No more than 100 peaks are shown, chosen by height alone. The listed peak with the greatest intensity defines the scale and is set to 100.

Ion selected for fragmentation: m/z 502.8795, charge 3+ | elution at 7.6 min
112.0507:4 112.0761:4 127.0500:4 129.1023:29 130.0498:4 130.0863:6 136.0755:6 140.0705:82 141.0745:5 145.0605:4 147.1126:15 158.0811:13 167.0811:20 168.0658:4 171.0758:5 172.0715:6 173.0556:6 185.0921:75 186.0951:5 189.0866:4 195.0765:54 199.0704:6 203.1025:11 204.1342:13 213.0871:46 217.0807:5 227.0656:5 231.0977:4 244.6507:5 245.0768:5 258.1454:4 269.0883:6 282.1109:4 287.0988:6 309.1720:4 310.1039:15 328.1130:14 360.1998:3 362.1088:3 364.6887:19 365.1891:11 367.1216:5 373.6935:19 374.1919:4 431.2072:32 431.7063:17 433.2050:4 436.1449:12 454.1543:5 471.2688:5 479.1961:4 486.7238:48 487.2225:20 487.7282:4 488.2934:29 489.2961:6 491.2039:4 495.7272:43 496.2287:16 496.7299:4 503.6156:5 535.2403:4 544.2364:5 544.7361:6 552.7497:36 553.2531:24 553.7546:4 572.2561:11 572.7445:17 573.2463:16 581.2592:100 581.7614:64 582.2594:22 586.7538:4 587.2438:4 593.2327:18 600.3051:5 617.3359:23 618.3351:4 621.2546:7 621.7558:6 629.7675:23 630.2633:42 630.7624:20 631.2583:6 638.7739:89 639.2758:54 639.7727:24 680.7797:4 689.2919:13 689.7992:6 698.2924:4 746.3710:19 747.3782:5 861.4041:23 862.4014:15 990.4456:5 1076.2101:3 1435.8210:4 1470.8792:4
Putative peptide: ETN(+0.98)GNEDEEGRQK - 90%
Mods: deamidation on N3
Formula: C57H91N19O29
Intensity explained: 73%
Bond coverage: 10 of 12
From protein: Probable ATP-dependent RNA helicase DDX23 (DDX23, Q9BUQ8)
Taxon: Homo sapiens
Observed mass: 1505.617 Da
Marked peaks: [(129.10, "y1-H2O"), (130.09, "y1-NH3"), (145.06, "N(+0.98)G-CO internal"), (147.11, "y1"), (172.07, "GN internal"), (173.06, "N(+0.98)G internal"), (189.09, "TN(+0.98)-CO internal"), (199.07, "TN(+0.98)-H2O internal"), (203.10, "a2"), (213.09, "b2-H2O"), (217.08, "TN(+0.98) internal"), (227.07, "ED-H2O internal"), (231.10, "b2"), (244.65, "y4²⁺"), (245.08, "ED internal"), (258.15, "y2-NH3"), (287.10, "N(+0.98)GN internal"), (309.17, "y5²⁺"), (328.11, "b3-H2O"), (364.69, "y6-H2O²⁺"), (365.19, "y6-H2O²⁺ M+1"), (373.69, "y6²⁺"), (374.19, "y6²⁺ M+1"), (431.21, "y7²⁺"), (431.71, "y7²⁺ M+1"), (471.27, "y4-NH3"), (486.72, "y8-H2O²⁺"), (487.22, "y8-H2O²⁺ M+1"), (487.73, "y8-H2O²⁺ M+2"), (488.29, "y4"), (489.30, "y4 M+1"), (495.73, "y8²⁺"), (496.23, "y8²⁺ M+1"), (496.73, "y8²⁺ M+2"), (544.24, "y9-NH3²⁺"), (544.74, "y9-NH3²⁺ M+1"), (552.75, "y9²⁺"), (553.25, "y9²⁺ M+1"), (553.75, "y9²⁺ M+2"), (572.26, "y10-H2O²⁺"), (572.74, "y10-NH3²⁺"), (573.25, "y10-NH3²⁺ M+1"), (581.26, "y10²⁺"), (581.76, "y10²⁺ M+1"), (582.26, "y10²⁺ M+2"), (600.31, "y5-NH3"), (617.34, "y5"), (618.34, "y5 M+1"), (629.77, "y11-H2O²⁺"), (630.26, "y11-NH3²⁺"), (630.76, "y11-NH3²⁺ M+1"), (631.26, "y11-NH3²⁺ M+2"), (638.77, "y11²⁺"), (639.28, "y11²⁺ M+1"), (639.77, "y11²⁺ M+2"), (680.78, "y12-NH3²⁺"), (689.29, "y12²⁺"), (689.80, "y12²⁺ M+1"), (746.37, "y6"), (747.38, "y6 M+1"), (861.40, "y7"), (862.40, "y7 M+1"), (990.45, "y8")]

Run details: Species sampled: Homo sapiens. The sample: material: peripheral blood mononuclear cell nuclear extract; treatment: none (nuclear proteome); extract: nuclear extract, FASP digest; method: label-free, SAX fractionation; fraction: SAX pH 4. The peptides result from digestion with trypsin. Fragmentation was carried out by HCD.